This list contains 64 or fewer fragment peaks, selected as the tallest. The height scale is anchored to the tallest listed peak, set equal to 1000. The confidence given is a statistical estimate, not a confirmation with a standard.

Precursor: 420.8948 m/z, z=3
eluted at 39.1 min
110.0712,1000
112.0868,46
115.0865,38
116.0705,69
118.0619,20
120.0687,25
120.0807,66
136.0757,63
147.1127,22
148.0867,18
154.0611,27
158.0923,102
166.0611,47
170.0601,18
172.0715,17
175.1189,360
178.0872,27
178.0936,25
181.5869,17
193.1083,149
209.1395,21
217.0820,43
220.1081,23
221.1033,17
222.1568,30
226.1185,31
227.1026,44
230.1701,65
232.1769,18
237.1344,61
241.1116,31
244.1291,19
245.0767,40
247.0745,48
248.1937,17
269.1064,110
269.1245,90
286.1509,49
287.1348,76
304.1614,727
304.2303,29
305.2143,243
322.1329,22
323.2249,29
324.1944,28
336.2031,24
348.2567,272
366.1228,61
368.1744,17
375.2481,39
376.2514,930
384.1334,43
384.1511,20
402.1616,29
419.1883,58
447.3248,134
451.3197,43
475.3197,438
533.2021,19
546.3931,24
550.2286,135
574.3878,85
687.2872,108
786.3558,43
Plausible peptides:
1. [+304.2071]-AVVHMDER	almost certain, 99%
Mods: a TMTpro tag on the N-terminus
Elemental formula: C47[13C]7H90N14[15N]2O16S
Precursor error: +0.7 ppm
Matched intensity: 81%
From protein: ATP-dependent DNA/RNA helicase DHX36 (Dhx36, Q8VHK9)
Residues: 76-83
Species: Mus musculus
Measured neutral mass: 1259.663 Da
Residues the ladder does not order: none
Peak identities: 110.07 [imm H], 112.09 [imm R-NH3], 158.09 [y1-NH3+], 175.12 [y1+], 209.14 [internal-VH-CO], 217.08 [internal-DE-CO], 237.13 [internal-VH], 241.11 [internal-HM-CO], 245.08 [internal-DE], 247.07 [internal-MD], 269.11 [internal-HM], 286.15 [y2-H2O+], 287.13 [y2-NH3+], 304.16 [y2+], 305.21 [tag ion], 336.20 [internal-VVH], 348.26 [a1+], 368.17 [internal-VHM], 376.25 [b1+], 384.13 [internal-HMD], 402.16 [y3-NH3+], 419.19 [y3+], 447.32 [a2+], 475.32 [b2+], 533.20 [y4-NH3+], 546.39 [a3+], 550.23 [y4+], 574.39 [b3+], 687.29 [y5+], 786.36 [y6+]

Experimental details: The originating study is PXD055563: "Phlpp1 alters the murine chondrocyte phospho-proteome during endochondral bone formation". Sample organism: Mus musculus. Experimental condition: material: chondrocytes; extract: total protein (unenriched); fraction: 08. Protein digestion was performed with trypsin. Measured on Orbitrap Fusion Lumos.